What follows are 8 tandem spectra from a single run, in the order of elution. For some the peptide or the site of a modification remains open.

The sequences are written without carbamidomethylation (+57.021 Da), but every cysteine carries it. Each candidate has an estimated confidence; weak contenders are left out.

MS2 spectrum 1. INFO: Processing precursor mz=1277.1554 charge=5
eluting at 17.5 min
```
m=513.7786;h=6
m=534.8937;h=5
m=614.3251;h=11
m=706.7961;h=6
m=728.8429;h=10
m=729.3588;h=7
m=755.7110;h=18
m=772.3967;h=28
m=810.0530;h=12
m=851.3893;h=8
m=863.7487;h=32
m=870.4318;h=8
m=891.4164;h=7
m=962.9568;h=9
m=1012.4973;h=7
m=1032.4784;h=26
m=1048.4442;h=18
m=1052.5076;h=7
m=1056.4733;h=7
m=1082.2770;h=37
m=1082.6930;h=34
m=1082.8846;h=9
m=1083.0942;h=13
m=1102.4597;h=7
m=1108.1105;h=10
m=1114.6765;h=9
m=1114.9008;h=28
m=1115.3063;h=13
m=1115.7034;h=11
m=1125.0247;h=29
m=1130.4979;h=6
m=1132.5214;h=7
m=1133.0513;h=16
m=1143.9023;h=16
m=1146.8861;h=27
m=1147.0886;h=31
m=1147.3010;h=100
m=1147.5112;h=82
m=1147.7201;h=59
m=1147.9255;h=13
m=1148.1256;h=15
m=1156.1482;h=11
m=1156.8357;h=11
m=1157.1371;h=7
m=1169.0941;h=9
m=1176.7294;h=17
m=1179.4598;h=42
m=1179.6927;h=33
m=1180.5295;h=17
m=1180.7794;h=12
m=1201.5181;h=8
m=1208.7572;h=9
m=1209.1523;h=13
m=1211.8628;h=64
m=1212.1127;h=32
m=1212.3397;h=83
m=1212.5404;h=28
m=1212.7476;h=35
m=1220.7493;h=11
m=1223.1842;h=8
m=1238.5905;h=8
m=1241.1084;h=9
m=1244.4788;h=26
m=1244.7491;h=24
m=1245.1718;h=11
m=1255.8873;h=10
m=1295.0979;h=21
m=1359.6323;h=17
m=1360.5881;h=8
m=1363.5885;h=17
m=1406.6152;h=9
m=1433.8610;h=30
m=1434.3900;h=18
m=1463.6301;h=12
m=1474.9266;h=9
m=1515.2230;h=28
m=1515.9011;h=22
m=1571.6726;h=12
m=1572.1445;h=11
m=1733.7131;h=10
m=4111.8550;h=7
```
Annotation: -
Peptide matches: no reliable match
Neutral mass: 6380.741 Da

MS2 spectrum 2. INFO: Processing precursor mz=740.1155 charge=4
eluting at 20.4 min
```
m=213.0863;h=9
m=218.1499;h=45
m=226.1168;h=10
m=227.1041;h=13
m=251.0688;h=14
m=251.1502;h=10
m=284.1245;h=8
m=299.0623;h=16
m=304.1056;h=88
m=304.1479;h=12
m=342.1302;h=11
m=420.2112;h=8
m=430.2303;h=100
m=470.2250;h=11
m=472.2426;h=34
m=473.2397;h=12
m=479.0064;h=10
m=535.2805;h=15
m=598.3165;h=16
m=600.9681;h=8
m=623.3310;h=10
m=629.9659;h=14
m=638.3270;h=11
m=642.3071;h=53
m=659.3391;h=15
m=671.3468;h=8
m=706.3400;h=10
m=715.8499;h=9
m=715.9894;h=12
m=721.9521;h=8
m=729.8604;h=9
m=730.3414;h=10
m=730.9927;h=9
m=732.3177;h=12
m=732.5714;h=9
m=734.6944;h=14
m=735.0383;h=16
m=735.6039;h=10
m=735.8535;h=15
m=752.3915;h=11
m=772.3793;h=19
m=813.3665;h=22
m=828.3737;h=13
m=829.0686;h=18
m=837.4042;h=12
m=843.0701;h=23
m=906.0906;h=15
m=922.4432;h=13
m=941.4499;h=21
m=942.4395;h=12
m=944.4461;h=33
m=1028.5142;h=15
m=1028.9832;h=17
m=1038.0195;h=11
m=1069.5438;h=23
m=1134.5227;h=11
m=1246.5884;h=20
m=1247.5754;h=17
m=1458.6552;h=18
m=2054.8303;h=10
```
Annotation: -
Peptide matches: unassigned
Neutral mass: 2956.433 Da

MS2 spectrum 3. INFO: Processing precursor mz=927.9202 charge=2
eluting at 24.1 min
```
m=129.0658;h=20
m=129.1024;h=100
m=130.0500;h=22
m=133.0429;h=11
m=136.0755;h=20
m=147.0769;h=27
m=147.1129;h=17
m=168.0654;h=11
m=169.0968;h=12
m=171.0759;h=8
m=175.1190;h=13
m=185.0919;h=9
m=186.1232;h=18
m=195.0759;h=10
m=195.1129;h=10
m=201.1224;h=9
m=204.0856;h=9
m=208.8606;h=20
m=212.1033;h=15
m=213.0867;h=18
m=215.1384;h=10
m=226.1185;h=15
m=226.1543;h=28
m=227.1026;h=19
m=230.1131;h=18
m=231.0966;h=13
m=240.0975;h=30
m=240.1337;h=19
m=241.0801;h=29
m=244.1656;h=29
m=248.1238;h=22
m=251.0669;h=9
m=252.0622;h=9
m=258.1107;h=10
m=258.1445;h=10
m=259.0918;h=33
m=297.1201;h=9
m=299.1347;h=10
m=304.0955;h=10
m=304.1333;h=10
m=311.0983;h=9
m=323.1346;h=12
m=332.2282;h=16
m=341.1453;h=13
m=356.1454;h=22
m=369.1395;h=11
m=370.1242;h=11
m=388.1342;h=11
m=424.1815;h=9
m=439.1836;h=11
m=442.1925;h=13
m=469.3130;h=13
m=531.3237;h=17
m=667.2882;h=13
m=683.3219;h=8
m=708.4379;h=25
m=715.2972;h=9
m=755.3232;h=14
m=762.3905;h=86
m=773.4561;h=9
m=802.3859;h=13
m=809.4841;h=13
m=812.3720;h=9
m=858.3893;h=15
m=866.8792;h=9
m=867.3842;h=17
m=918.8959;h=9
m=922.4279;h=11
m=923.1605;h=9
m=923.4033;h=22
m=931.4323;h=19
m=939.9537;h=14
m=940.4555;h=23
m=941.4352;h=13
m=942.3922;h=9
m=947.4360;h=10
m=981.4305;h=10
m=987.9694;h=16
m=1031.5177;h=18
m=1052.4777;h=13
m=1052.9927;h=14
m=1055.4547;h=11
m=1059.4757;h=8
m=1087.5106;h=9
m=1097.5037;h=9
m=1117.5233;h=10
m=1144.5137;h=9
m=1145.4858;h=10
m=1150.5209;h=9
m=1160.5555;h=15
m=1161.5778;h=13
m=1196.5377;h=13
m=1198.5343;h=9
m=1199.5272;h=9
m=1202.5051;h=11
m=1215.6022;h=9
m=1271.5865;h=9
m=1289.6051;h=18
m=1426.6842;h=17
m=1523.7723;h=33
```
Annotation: -
Peptide matches: no confident match
Neutral mass: 1853.826 Da

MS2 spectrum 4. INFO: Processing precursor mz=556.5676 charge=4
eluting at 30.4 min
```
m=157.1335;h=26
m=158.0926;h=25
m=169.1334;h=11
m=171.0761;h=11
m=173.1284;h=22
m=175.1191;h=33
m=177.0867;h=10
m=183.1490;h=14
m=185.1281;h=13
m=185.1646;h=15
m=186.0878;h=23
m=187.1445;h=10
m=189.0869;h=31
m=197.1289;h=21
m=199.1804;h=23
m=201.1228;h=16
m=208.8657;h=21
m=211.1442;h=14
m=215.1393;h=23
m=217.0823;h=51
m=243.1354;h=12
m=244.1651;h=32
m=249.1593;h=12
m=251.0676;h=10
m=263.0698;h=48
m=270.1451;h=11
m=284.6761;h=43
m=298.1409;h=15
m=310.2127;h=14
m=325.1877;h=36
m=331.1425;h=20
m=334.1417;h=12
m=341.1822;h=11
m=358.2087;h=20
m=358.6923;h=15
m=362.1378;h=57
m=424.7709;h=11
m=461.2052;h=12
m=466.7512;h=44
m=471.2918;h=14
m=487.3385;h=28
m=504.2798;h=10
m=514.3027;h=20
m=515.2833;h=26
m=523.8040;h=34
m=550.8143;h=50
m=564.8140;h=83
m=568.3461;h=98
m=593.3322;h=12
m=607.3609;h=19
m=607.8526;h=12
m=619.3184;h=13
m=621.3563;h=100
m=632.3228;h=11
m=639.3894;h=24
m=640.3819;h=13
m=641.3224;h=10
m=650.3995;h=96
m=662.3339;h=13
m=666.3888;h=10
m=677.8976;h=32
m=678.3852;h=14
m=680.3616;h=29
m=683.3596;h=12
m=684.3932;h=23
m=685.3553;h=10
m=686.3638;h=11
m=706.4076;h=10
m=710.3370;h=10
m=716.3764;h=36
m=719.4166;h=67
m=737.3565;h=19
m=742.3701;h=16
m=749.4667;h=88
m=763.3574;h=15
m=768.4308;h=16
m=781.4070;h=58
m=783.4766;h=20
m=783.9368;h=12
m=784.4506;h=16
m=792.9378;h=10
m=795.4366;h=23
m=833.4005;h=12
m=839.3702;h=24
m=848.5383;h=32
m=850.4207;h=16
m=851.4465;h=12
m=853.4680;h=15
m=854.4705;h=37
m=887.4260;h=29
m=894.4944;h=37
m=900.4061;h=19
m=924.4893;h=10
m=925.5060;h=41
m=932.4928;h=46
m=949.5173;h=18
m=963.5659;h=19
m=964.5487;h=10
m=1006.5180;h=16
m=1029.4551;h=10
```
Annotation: -
Peptide matches: unknown
Neutral mass: 2222.241 Da

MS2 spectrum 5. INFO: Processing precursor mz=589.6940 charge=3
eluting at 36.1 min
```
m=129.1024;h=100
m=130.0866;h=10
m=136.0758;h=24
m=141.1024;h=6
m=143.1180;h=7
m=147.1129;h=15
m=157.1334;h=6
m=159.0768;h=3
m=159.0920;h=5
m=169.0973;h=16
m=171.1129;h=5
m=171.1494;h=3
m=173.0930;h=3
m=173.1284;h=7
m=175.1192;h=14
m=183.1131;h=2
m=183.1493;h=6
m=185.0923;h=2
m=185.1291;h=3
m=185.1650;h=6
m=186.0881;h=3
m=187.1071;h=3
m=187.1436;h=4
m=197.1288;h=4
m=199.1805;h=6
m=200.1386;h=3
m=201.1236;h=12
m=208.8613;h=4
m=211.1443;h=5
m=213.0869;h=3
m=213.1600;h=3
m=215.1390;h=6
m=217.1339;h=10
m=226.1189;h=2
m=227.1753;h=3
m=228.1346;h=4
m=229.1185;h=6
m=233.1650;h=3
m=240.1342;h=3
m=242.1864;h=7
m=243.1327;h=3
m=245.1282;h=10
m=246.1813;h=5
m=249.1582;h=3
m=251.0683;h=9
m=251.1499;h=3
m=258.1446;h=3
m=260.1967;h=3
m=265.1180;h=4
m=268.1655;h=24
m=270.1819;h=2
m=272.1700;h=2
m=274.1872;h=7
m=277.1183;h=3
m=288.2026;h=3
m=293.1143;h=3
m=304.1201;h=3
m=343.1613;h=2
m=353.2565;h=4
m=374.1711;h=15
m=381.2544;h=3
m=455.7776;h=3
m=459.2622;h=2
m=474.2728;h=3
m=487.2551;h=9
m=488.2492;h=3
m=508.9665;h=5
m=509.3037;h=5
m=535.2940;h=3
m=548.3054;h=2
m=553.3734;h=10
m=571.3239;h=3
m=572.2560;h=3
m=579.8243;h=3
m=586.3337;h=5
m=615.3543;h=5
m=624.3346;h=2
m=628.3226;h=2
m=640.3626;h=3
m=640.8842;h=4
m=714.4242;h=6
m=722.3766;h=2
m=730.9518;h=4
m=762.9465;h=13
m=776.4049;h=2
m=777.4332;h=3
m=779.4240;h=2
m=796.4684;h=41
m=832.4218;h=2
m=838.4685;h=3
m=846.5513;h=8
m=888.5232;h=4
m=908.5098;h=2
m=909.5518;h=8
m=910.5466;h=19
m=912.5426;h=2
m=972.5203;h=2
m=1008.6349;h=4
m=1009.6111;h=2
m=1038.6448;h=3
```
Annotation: -
Peptide matches: no peptide assigned
Neutral mass: 1766.060 Da

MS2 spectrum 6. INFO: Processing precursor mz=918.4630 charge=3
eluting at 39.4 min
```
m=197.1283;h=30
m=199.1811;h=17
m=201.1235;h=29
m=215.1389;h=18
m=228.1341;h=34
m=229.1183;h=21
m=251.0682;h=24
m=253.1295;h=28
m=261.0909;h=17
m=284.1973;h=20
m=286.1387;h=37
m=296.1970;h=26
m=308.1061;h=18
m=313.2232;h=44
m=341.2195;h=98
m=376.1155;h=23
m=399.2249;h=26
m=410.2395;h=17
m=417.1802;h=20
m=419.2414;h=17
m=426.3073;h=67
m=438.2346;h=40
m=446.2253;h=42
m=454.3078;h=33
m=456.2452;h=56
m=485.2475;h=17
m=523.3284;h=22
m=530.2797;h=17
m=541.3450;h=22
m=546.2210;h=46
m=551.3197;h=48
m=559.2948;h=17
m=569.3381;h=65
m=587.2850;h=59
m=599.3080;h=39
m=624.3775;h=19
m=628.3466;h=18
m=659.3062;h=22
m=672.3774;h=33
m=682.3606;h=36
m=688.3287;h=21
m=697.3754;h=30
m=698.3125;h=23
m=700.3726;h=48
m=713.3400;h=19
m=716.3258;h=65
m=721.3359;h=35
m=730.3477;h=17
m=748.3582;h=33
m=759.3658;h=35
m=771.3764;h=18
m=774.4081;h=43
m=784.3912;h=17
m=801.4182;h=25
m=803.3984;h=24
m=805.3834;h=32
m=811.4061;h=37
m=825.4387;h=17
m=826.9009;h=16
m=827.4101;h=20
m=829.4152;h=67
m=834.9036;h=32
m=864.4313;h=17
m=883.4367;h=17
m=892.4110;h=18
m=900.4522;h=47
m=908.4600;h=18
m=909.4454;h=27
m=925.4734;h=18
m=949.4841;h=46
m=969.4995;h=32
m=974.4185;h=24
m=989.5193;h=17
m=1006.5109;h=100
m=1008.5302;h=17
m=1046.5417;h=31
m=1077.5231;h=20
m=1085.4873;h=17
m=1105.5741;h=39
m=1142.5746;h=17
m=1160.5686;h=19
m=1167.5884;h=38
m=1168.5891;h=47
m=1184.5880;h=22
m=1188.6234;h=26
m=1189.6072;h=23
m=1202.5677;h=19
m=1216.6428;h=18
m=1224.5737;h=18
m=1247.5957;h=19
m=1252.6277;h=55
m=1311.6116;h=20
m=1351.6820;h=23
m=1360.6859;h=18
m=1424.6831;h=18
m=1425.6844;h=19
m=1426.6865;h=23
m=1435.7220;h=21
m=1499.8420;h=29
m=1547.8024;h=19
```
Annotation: -
Peptide matches: unidentified
Neutral mass: 2752.367 Da

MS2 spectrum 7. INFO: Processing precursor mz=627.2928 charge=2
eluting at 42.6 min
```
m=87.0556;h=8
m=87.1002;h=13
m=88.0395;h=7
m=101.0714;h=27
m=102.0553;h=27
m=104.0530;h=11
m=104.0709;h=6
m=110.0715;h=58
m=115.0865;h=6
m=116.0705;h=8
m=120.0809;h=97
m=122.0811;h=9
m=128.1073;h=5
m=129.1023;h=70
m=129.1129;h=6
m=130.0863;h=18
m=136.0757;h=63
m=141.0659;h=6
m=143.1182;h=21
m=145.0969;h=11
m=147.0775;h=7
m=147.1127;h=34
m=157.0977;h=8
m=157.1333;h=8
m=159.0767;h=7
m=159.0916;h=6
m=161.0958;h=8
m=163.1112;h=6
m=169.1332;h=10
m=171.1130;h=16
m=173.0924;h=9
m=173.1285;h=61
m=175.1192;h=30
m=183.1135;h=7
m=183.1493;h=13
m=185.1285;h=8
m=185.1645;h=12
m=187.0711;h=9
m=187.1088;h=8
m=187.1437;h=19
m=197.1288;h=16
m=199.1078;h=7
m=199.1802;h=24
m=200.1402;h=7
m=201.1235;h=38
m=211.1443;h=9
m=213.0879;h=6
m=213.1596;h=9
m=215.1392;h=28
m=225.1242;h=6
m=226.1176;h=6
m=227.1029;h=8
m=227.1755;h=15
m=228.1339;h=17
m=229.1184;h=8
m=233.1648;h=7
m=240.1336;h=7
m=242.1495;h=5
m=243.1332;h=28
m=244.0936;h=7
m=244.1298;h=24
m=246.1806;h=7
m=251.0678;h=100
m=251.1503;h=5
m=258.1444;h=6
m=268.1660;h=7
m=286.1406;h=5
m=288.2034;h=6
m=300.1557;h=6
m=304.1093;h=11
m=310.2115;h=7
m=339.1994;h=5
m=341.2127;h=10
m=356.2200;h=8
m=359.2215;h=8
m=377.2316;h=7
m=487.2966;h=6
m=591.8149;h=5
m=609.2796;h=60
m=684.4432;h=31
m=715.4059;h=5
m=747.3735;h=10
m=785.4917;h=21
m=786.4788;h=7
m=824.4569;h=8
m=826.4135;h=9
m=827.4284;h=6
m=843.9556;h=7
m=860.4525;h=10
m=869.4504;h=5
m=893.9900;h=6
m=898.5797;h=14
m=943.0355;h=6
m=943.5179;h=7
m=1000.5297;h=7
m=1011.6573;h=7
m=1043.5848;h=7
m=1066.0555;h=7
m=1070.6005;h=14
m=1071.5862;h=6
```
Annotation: -
Peptide matches: not identified
Neutral mass: 1252.571 Da

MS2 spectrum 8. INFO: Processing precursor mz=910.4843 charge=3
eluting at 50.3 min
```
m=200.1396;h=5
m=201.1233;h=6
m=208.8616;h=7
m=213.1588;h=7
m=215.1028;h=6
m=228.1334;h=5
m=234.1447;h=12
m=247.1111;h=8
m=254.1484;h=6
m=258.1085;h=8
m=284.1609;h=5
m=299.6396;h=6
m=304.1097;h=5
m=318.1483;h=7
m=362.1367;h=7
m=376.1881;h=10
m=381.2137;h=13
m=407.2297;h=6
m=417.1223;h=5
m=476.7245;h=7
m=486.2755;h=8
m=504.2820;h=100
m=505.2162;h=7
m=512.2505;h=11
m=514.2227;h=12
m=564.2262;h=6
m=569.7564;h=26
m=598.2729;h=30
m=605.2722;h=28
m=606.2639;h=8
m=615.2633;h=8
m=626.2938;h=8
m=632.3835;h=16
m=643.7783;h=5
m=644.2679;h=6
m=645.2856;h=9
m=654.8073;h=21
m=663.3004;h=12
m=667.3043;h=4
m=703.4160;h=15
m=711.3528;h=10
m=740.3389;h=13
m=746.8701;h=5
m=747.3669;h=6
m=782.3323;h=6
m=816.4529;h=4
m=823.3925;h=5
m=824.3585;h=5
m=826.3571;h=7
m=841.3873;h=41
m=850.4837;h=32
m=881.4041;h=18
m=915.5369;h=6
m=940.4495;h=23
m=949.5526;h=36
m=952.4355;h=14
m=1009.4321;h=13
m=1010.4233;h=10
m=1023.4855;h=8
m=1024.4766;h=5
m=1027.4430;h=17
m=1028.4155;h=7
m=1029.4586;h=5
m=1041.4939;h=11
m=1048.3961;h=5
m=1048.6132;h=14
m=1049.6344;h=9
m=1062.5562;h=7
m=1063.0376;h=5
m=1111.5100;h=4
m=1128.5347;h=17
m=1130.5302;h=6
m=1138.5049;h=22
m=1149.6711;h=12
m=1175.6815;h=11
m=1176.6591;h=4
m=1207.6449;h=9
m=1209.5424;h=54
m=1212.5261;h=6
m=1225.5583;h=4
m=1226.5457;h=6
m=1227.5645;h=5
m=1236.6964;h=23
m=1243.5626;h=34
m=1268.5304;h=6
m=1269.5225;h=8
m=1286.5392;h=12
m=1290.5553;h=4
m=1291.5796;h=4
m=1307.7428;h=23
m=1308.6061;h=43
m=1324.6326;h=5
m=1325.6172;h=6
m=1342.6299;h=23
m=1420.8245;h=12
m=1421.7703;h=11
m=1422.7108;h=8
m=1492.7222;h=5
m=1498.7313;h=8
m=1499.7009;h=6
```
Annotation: -
Peptide matches: no reliable match
Neutral mass: 2728.431 Da

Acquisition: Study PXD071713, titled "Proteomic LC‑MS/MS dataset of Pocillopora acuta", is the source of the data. Species of origin: Pocillopora acuta. Pools of 10 larvae extracted with TFA and neutralised with Tris, reduced (TCEP), alkylated (chloroacetamide), trypsin-digested and C18-desalted. NanoLC on CSH C18 with a 45 min gradient, Q Exactive HF, positive ESI, Top20 DDA. The sample: material: whole larvae (pool of 10); time: planula larva. Enzyme: trypsin. Instrument: Q Exactive HF; fragmentation: HCD.